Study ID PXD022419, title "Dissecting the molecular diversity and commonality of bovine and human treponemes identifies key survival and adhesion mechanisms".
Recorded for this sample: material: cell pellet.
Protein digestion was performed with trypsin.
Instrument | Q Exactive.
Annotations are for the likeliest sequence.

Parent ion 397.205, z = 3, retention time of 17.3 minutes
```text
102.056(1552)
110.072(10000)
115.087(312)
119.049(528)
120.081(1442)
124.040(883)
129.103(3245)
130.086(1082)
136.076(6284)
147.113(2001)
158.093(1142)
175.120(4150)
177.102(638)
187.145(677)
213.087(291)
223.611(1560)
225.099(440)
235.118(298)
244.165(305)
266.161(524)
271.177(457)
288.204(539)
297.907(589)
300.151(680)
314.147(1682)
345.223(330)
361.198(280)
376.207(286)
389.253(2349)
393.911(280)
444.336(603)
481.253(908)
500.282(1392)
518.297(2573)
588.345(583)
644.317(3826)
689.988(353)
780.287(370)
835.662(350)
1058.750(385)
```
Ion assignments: 102.056 [E immonium]; 110.072 [H immonium]; 136.076 [Y immonium]; 158.093 [y1-17]; 175.120 [y1]; 266.161 [b2]; 271.177 [y2-17]; 288.204 [y2]; 389.253 [y3]; 500.282 [y4-18]; 518.297 [y4]
Putative peptide: HKNEYETIR
How sure: very high
Monoisotopic mass: 1188.5887 Da
Matched intensity: 55%
Bonds covered: 5 of 8
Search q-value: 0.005
Source protein: Uncharacterized protein (HMPREF9195_00763, A0AA87TFE8)
Residues: 595-603
Measured neutral mass: 1188.593 Da